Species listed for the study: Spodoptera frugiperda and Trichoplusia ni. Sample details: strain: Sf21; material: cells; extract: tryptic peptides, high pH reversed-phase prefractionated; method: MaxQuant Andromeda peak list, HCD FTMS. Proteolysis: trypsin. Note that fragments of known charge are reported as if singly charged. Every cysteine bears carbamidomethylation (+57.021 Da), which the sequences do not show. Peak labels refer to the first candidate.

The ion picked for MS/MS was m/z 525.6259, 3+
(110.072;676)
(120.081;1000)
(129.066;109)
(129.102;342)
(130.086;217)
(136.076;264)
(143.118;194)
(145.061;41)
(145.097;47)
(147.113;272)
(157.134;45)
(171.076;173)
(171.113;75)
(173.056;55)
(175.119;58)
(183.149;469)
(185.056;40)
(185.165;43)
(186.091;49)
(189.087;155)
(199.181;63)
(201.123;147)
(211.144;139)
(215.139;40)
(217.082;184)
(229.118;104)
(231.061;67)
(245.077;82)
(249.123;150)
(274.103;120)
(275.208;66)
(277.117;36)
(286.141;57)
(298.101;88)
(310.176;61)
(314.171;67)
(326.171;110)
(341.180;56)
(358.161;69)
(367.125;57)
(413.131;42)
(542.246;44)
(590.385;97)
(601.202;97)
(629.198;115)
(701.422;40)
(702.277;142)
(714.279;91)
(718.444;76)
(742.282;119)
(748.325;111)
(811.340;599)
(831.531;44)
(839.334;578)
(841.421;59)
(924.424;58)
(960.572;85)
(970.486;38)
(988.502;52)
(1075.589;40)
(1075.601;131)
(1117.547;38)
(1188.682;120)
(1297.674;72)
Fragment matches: 147.113 y1 +K | 275.208 y2 +K | 590.385 y5 +TTL | 718.444 y6 +Q | 831.531 y7 +L | 960.572 y8 +E | 1075.601 y9 +D | 1188.682 y10 +L | 217.082 b2 +TD | 274.103 b3 +G | 129.102 y1-H2O | 130.086 y1-NH3 | 701.422 y6-NH3 | 189.087 a2
Assignment: TDGILDELQTTLKK, probability 99%
Calculated mass: 1573.8563 Da
Error: -0.3 ppm
Matched intensity: 22%
Observed mass: 1573.856 Da
Residues whose order the peaks leave open: T1-D2, T10-L12